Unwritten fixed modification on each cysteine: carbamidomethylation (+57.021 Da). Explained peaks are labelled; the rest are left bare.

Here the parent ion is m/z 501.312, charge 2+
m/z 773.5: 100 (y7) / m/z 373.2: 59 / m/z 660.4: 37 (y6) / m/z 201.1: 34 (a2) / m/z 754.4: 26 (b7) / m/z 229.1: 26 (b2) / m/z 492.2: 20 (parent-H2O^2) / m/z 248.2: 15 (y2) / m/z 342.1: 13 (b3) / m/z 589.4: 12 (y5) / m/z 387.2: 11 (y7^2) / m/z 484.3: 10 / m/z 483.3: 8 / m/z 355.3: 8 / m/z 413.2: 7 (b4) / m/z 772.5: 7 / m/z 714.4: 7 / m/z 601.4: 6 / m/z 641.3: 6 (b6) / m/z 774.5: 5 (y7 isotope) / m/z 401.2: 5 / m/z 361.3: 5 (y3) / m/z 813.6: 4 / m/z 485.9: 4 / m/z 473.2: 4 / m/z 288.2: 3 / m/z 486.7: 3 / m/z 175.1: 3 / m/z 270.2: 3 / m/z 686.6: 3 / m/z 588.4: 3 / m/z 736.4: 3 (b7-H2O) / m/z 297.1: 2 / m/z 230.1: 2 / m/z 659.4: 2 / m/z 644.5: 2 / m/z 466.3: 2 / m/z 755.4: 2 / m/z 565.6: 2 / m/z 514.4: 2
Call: DILADLIPK[+4.0251] (near certain)
Modifications: a SILAC label on K9; Molecular formula: C46H76[2H]4N10O14; Cleavages seen: 5 of 8; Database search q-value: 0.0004; Taxon: Homo sapiens

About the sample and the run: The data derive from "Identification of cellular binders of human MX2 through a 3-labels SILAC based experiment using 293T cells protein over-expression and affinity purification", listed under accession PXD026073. The specimen is from Homo sapiens. Recorded for this sample: strain: 293T; material: cell lysate; extract: streptavidin affinity purification. Peptides were generated by digestion with trypsin. Acquisition instrument: LTQ Orbitrap Velos. Fragments were measured at unit resolution, so match them within 0.5 m/z.